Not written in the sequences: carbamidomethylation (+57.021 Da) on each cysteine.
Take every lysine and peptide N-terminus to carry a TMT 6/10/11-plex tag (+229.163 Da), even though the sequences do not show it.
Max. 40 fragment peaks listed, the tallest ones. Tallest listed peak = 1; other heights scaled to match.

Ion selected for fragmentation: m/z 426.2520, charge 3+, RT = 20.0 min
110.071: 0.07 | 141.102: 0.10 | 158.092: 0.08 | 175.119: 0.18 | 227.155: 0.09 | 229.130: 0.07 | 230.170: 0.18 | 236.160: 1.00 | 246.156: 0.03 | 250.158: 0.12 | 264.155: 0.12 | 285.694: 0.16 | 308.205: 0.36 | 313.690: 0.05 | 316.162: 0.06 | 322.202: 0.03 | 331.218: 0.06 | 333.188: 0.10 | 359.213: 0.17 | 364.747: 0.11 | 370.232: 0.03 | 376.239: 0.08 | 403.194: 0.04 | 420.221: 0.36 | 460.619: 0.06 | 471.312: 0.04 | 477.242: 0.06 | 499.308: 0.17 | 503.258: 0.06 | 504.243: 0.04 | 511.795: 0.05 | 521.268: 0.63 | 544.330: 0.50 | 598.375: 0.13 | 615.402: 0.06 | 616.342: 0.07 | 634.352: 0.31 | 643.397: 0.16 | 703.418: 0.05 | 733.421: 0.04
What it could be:
#1 QATLITSSAR (low)
#2 QATLTISSAR (very low)
Matched peaks for the first candidate: y1-NH3 158.092; y1 175.119; y2-NH3 229.130; intact tag 230.170; y2 246.156; y3-NH3 316.162; y3 333.188; y4-NH3 403.194; y4 420.221; y5-H2O 503.258; y5-NH3 504.243; y5 521.268; a4 615.402; y6-H2O 616.342; y6 634.352; b4 643.397

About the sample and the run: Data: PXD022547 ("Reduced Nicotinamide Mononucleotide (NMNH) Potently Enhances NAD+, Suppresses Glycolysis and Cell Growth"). Taxonomy: Homo sapiens. Sample conditions: material: cultured cells. Digestion was done with trypsin. Instrument = Orbitrap Fusion Lumos; fragmentation = HCD.